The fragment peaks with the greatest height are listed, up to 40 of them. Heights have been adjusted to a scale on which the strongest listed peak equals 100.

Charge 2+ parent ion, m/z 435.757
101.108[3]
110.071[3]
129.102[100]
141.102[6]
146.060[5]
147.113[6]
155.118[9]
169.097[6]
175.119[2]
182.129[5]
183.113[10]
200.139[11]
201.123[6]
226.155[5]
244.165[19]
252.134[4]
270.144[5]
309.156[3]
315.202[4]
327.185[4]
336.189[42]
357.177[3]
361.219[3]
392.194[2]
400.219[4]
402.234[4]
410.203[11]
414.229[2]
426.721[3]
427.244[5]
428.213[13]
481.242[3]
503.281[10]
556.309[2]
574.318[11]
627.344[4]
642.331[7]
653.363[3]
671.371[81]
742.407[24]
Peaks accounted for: a1+ = 101.11 | y1-H2O+ = 129.10 | AP-CO internal = 141.10 | y1+ = 147.11 | AP internal = 169.10 | b2-H2O+ = 182.13 | b2-NH3+ = 183.11 | b2+ = 200.14 | y2-H2O+ = 226.16 | y2+ = 244.17 | b6-NH3++ = 270.14 | y3+ = 315.20 | y7-H2O++ = 327.19 | y7++ = 336.19 | PATS internal = 357.18 | y4+ = 402.23 | precursor-NH3++ = 427.24 | PATSA internal = 428.21 | y5+ = 503.28 | b6+ = 556.31 | y6+ = 574.32 | b7+ = 627.34 | y7-H2O+ = 653.36 | y7+ = 671.37 | y8+ = 742.41
Proposed sequence: KAPATSAPK
Match probability: 99%
Mods: none; Elemental formula: C38H67N11O12; Calculated mass: 869.4971 Da; Share of listed intensity explained: 86%; Bonds covered: 8 of 8; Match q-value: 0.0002; Source protein: Nascent polypeptide-associated complex subunit alpha, muscle-specific form (NACA, E9PAV3)

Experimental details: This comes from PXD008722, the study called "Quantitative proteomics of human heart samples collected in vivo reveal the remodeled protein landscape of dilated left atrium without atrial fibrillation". The sample was prepared from Homo sapiens. The sample: material: right atrium biopsy; clinical group: mitral valve regurgitation; fraction: 6. Proteolytic enzyme: trypsin. Spectra were recorded on Q Exactive using HCD fragmentation.